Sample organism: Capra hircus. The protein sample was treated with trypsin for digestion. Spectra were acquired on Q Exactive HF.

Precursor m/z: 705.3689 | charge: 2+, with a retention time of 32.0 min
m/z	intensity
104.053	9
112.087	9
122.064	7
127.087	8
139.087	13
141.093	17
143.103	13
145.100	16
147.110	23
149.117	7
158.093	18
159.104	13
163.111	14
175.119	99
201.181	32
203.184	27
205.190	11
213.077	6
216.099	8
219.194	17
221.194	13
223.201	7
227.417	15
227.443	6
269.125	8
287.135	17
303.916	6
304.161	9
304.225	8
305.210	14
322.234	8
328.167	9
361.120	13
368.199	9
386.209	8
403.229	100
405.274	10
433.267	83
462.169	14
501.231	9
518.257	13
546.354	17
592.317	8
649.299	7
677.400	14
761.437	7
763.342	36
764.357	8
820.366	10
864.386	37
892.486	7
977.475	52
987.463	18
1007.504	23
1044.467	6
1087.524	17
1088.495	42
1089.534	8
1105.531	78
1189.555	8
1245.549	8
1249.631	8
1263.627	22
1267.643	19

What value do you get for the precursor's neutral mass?
By the relation M = (m/z − 1.00728) × 2, M is 1408.723 Da.

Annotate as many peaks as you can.
ion	m/z
y1	175.119
y2	304.161
y3	403.229
y4	518.257
y5	649.299
y7	763.342
y8	864.386
y9	977.475
b1	433.267
b2	546.354
b5	761.437
b6	892.486
b7	1007.504
y1-NH3	158.093
y2-NH3	287.135
y4-NH3	501.231
a1	405.274
internal TGG	216.099
internal GGMD	361.120
imm. M	104.053
imm. R-NH3	112.087
whole tag	305.210

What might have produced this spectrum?
1. (+304.21)-QLTGGMDVER (confident)